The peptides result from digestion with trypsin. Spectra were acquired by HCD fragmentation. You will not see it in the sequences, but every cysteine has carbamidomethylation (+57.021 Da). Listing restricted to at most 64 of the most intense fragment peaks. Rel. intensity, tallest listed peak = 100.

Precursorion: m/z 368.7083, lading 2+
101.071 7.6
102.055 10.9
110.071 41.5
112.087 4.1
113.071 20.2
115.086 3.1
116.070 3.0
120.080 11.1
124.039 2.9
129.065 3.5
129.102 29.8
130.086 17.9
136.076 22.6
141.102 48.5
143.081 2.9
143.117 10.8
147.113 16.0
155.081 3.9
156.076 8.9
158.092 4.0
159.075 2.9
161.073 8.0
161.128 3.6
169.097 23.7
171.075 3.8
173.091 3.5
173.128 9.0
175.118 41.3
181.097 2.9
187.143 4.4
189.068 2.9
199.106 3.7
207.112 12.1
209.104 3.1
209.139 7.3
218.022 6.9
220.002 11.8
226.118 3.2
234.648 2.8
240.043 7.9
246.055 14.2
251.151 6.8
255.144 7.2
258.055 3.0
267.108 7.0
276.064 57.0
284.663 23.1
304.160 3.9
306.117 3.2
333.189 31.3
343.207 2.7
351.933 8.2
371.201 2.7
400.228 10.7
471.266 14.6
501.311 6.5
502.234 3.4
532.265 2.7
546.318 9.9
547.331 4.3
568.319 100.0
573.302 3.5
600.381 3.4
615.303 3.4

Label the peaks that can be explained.
* 175.118 = y1 +R
* 343.207 = y3 +AP
* 400.228 = y4 +G
* 471.266 = y5 +A
* 568.319 = y6 +P
* 284.663 = y6++
* 333.189 = y7++ +P
* 169.097 = b2 +AP
* 158.092 = y1-NH3
* 255.144 = y2-NH3
* 141.102 = a2
* 226.118 = internal PAG
* 112.087 = imm(R-NH3)

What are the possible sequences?
APPAGAPR
Conf.: 0.99

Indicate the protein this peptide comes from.
Cdc42 effector protein 5 (CDC42EP5, Q6NZY7), residues 62 to 69.

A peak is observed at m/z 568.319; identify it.
The ion y6 accounts for m/z 568.319: the last 6 residues (PAGAPR), charge 1+.